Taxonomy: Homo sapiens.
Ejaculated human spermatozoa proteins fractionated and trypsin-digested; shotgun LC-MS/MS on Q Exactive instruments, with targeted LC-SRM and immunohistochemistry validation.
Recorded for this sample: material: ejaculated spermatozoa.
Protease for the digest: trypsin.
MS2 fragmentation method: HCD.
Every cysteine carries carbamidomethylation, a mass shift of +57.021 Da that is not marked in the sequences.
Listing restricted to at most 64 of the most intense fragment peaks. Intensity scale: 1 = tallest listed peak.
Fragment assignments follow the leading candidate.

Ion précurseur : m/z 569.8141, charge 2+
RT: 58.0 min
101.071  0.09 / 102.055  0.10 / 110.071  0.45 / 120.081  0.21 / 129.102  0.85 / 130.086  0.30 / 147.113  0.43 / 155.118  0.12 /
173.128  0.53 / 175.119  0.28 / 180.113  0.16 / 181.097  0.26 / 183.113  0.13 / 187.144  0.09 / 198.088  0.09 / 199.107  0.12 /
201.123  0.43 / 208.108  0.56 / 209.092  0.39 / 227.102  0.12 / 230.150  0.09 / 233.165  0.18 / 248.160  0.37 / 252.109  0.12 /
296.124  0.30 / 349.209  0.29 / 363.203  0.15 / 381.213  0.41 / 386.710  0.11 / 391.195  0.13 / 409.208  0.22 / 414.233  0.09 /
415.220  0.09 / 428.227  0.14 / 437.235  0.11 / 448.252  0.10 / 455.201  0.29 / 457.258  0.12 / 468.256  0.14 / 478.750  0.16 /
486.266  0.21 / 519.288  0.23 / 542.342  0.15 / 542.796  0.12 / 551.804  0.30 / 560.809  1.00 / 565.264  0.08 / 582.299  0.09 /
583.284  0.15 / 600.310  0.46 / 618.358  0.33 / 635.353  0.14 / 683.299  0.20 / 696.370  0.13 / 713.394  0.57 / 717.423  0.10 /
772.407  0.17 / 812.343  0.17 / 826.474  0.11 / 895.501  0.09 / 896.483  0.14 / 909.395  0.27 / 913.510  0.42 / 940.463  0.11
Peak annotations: 101.07 -> a1+ | 110.07 -> immonium H | 129.10 -> y1-H2O+ | 130.09 -> y1-NH3+ | 147.11 -> y1+ | 173.13 -> SL-CO internal | 183.11 -> SL-H2O internal | 201.12 -> SL internal | 208.11 -> b2-H2O+ | 209.09 -> b2-NH3+ | 230.15 -> y2-H2O+ | 248.16 -> y2+ | 252.11 -> NH internal | 296.12 -> b3-NH3+ | 349.21 -> y3+ | 386.71 -> b7-H2O++ | 409.21 -> b4-NH3+ | 437.24 -> b8-H2O++ | 448.25 -> y8-H2O++ | 457.26 -> y8++ | 468.26 -> y4-H2O+ | 486.27 -> y4+ | 560.81 -> p-H2O++ | 582.30 -> y5-H2O+ | 583.28 -> y5-NH3+ | 600.31 -> y5+ | 635.35 -> b6-H2O+ | 696.37 -> y6-NH3+ | 713.39 -> y6+ | 772.41 -> b7-H2O+ | 826.47 -> y7+ | 895.50 -> y8-H2O+ | 896.48 -> y8-NH3+ | 913.51 -> y8+
Candidate: QPSLLNHTTK
Conf.: 0.99
Alternative assignments: none
PTMs: none; Calculated mass: 1137.6142 Da; Bond coverage: 8 of 9; From protein: T-complex protein 11 homolog (TCP11, Q8WWU5); Residues: 237-246; Precursor neutral mass: 1137.614 Da; Order not fixed by the main ion series: Q1-P2